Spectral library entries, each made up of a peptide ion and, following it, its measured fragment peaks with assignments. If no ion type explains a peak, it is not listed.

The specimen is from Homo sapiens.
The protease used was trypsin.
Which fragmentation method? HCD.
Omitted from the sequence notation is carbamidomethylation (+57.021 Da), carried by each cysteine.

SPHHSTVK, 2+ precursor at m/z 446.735
    (110.072 65) Imm-H
    (129.103 58) y1-18
    (130.087 34) y1-17
    (147.113 49) y1
    (157.097 14) a2
    (185.093 13) b2
    (286.165 4) y5^2+
    (304.141 16) b3-18
    (347.225 8) y3
    (354.693 100) y6^2+
    (403.221 13) y7^2+
    (434.260 8) y4
    (553.317 8) y5-18
    (571.320 24) y5
    (708.376 13) y6
Confidence: 0.99